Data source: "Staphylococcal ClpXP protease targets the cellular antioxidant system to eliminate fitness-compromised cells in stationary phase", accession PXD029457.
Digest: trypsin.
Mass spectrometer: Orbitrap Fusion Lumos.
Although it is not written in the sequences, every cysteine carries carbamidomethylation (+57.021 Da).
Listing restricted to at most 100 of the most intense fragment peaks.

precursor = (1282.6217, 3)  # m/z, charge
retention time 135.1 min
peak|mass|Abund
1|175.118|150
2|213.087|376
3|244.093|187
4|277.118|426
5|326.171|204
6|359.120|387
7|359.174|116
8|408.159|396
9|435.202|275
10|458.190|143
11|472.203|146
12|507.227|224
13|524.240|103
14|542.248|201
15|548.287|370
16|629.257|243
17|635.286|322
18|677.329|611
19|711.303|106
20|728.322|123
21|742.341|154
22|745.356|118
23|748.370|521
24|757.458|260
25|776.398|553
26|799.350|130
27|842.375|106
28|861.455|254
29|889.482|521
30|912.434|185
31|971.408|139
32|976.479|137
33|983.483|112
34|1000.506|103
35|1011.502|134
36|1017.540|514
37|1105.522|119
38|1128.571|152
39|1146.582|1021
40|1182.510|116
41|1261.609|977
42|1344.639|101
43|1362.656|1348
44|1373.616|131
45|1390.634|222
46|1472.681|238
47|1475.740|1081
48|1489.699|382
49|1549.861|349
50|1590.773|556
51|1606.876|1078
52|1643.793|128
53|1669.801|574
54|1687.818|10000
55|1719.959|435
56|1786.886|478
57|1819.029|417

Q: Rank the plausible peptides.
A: FEMVQILDENGNVVNEDLVPDLTDEQLVELMER, 0.99

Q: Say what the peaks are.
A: y14 at 1687.818, y11 at 1362.656, y12 at 1475.740, y9 at 1146.582, y10 at 1261.609, y5 at 677.329, y14-H2O at 1669.801, y13 at 1590.773, y6 at 776.398, b6 at 748.370, y7 at 889.482, y8 at 1017.540, y15 at 1786.886, b2 at 277.118, b3 at 408.159, internal-DEN at 359.120, b13 at 1489.699, internal-PD at 213.087, y4 at 548.287, b5 at 635.286, y3 at 435.202, b7 at 861.455, b13-NH3 at 1472.681, b4 at 507.227, b12 at 1390.634, internal-PDL at 326.171, internal-PDLTD at 542.248, internal-EN at 244.093, y9-H2O at 1128.571, y1 at 175.118, internal-LDEN at 472.203, internal-VNED at 458.190, b8 at 976.479, b12-NH3 at 1373.616, b9 at 1105.522, internal-MVQ at 359.174, y8-NH3 at 1000.506, y11-H2O at 1344.639

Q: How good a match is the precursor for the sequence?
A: Referenced to the computed m/z of 1282.6202, the error is +1.2 ppm.

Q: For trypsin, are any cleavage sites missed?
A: No missed cleavages.

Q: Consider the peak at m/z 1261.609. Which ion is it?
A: m/z 1261.609 is labelled y10, which refers to the last 10 residues (DEQLVELMER), charge 1+.